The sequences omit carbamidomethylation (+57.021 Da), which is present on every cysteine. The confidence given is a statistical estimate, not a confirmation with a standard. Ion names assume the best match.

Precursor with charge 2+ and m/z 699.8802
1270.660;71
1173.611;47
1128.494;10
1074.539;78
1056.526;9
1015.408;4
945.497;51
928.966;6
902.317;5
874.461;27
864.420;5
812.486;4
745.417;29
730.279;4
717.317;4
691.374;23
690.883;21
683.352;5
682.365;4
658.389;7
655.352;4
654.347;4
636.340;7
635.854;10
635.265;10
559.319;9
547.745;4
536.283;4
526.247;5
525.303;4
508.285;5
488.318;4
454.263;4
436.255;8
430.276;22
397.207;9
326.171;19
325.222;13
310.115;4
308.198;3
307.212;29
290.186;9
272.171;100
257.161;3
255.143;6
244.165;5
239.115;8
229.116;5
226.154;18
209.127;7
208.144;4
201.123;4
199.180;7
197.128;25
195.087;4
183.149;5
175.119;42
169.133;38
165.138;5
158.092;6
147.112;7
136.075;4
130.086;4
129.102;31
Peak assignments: 1074.539 (y10) | 1270.660 (y12) | 945.497 (y9) | 1173.611 (y11) | 175.119 (y1) | 169.133 (PV-CO internal) | 745.417 (y7) | 307.212 (b3-H2O) | 874.461 (y8) | 197.128 (PV internal) | 691.374 (parent-NH3++) | 430.276 (y4) | 690.883 (parent-H2O++) | 326.171 (PVE internal) | 226.154 (b2) | 325.222 (b3) | 559.319 (y5) | 1056.526 (y10-H2O) | 397.207 (PVEA internal) | 436.255 (b4-H2O) | 209.127 (b2-NH3) | 658.389 (y6) | 636.340 (b6-H2O) | 158.092 (y1-NH3) | 229.116 (VE internal) | 526.247 (PVEAE internal) | 201.123 (VE-CO internal) | 208.144 (b2-H2O) | 454.263 (b4) | 525.303 (b5) | 654.347 (b6) | 257.161 (y2-NH3) | 308.198 (b3-NH3)
Matches:
1. KPVEAESVEGVVR - 99%
Mods: none; Formula: C60H103N17O21; Theoretical neutral mass: 1397.7514 Da; Share of listed intensity explained: 69%; Bond coverage: 10 of 12; From protein: Integrator complex subunit 4 (Ints4, Q8CIM8); Stretches of unproven order: G10-V12

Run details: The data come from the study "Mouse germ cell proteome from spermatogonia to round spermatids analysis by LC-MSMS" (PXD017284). Sample origin: Mus musculus. The sample: material: male germ cells; fraction: fraction 1. Protein cleavage by trypsin. MS instrument: Q Exactive HF | fragmentation: HCD.